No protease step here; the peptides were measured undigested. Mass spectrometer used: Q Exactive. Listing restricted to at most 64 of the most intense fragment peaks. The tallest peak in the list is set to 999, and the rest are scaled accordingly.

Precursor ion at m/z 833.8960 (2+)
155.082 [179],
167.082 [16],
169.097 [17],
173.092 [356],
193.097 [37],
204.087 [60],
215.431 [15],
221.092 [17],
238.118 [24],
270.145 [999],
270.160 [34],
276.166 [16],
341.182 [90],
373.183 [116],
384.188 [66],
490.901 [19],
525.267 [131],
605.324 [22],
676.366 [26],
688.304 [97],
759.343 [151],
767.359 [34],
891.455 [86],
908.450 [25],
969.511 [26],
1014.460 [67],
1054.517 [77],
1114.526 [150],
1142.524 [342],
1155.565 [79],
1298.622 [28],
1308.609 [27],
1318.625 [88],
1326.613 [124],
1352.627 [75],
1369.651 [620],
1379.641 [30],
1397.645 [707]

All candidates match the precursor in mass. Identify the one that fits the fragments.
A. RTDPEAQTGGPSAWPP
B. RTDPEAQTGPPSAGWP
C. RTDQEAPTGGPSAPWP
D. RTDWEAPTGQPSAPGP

D; RTDWEAPTGQPSAPGP. Series b and y, matched ions: 1 for A, 2 for B, 1 for C and 12 for D.

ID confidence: 99%
What each peak is:
155.082  y2-H2O+
169.097  internal-AP
173.092  y2+
270.145  y3+
341.182  y4+
373.183  b3+
384.188  internal-PTGQ
525.267  y6+
688.304  b5+
759.343  b6+
767.359  b15-H2O++
908.450  y10+
1014.460  b9+
1114.526  a10+
1142.524  b10+
1298.622  a12+
1308.609  b12-H2O+
1326.613  b12+
1369.651  a13+
1379.641  b13-H2O+
1397.645  b13+